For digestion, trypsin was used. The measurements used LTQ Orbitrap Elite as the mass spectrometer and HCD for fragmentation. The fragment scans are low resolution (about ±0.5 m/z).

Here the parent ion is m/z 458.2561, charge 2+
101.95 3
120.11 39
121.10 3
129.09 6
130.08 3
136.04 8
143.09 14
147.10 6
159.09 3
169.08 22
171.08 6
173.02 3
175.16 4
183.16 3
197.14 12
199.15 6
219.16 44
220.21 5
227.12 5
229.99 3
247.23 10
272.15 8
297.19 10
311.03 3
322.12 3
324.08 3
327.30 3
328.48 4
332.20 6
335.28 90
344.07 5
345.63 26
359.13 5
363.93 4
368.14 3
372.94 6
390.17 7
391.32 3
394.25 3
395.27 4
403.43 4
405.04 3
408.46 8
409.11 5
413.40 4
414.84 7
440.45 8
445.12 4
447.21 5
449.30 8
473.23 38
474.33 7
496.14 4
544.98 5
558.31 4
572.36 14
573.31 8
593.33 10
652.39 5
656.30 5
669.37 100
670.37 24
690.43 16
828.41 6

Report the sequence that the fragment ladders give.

The precursor ion (m/z 458.2561, charge 2+) has a neutral mass of 914.498 Da.

y series | from C-terminus | start H2O + H+ (19.018):
y1 175.16: +156.14 = R
y2 272.15: +96.99 = P
y3 359.13: +86.98 = S
y4 473.23: +114.10 = N
y5 572.36: +99.13 = V
y6 669.37: +97.01 = P
Step from the last y ion to MH+: 246.13 = tentatively D + M, or F + V, or M(+15.99) + V, order unknown

So far the sequence reads (246.13 Da)PVNSPR, with masses in place of the unread parts.

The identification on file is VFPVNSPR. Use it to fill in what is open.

- VF: calculated 246.137, observed 246.13
The peptide's calculated mass is 914.497 Da.

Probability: 0.99
Explained peaks: 175.16: y(1); 272.15: y(2); 359.13: y(3); 473.23: y(4); 572.36: y(5); 669.37: y(6); 335.28: y(6)++; 247.23: b(2); 652.39: y(6)-NH3; 219.16: a(2); 449.30: parent-H2O++; 120.11: imm. F; 474.33: y(4) iso1; 670.37: y(6) iso1